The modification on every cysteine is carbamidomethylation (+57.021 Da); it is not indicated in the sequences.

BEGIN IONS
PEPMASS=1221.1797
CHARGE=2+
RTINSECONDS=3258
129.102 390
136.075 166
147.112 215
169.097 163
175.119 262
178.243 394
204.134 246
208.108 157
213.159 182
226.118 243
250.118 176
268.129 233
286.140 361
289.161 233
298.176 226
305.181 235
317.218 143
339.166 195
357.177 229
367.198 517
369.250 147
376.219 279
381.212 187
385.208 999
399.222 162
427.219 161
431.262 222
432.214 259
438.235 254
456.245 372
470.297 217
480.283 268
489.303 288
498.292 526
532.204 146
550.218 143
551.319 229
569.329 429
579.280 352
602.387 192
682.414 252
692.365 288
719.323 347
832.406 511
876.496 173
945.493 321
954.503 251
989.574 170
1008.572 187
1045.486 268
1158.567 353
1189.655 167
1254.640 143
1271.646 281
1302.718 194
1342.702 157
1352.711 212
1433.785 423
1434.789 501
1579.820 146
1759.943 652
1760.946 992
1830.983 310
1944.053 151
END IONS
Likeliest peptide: [Acetyl]-EKVVIAPASAPVTEYELIIAGTK 25%; or EK[Acetyl]VVIAPASAPVTEYELIIAGTK 15%
The site of the modification is ambiguous.
Precursor neutral mass: 2440.345 Da
Ions assigned (best match): 147.112 -> y1+ | 305.181 -> y3+ | 376.219 -> y4+ | 489.303 -> y5+ | 602.387 -> y6+ | 1433.785 -> y13+ | 1759.943 -> y17+ | 1830.983 -> y18+ | 1944.053 -> y19+ | 399.222 -> b3+ | 498.292 -> b4+ | 682.414 -> b6+ | 1008.572 -> b10+ | 1434.789 -> b14+ | 129.102 -> y1-H2O+ | 989.574 -> y9-H2O+ | 381.212 -> b3-H2O+ | 480.283 -> b4-H2O+ | 1579.820 -> b15-H2O+ | 470.297 -> a4+ | 298.176 -> int PVT | 427.219 -> int PVTE | 719.323 -> int PVTEYE | 136.075 -> Imm-Y | 1760.946 -> y17+ isotope

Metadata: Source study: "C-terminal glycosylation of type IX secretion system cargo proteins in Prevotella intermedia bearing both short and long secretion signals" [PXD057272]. organism=Prevotella intermedia ATCC 25611 = DSM 20706. Sample conditions: strain: ATCC 25611; medium: brain-heart infusion and tryptic soy broth with hemin, vitamin K and cysteine; time: 24 h growth. The sample was digested using trypsin. Measured on Orbitrap Fusion Lumos.